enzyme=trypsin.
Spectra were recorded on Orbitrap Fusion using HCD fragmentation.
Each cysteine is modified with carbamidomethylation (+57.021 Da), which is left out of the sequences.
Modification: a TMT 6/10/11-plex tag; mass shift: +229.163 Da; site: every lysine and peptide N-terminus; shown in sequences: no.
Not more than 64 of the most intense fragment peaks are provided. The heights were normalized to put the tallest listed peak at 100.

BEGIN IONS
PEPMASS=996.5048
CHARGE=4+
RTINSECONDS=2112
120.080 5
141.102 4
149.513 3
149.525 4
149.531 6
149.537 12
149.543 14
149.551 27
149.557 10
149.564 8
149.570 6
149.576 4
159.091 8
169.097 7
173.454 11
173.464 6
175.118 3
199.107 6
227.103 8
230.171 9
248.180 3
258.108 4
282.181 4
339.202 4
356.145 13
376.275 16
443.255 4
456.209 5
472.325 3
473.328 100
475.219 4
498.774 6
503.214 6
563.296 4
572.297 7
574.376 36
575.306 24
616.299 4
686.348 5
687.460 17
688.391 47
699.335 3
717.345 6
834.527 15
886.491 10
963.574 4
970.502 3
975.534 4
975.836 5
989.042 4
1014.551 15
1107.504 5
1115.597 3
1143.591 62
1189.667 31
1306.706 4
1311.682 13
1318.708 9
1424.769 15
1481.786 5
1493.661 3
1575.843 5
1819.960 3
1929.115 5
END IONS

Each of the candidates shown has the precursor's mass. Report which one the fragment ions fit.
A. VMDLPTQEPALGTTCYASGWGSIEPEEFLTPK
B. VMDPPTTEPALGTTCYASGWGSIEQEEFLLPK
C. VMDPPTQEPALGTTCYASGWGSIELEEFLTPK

A. b and y ions matched to peaks: 17 for A, 3 for B and 7 for C.

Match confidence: 0.99
Annotation:
m/z 376.275: y1
m/z 473.328: y2
m/z 574.376: y3
m/z 687.460: y4
m/z 834.527: y5
m/z 963.574: y6
m/z 1189.667: y8
m/z 1318.708: y9
m/z 1575.843: y12
m/z 575.306: b3
m/z 688.391: b4
m/z 886.491: b6
m/z 1014.551: b7
m/z 1143.591: b8
m/z 1311.682: b10
m/z 1424.769: b11
m/z 1481.786: b12
m/z 1115.597: a8
m/z 141.102: internal-PA-CO
m/z 169.097: internal-PA
m/z 199.107: internal-PT
m/z 227.103: internal-EP
m/z 258.108: internal-QE
m/z 282.181: internal-PAL
m/z 339.202: internal-PALG
m/z 356.145: internal-EPE
m/z 456.209: internal-PTQE
m/z 503.214: internal-PEEF
m/z 616.299: internal-PEEFL
m/z 717.345: internal-PEEFLT
m/z 120.080: imm(F)
m/z 159.091: imm(W)
m/z 230.171: whole tag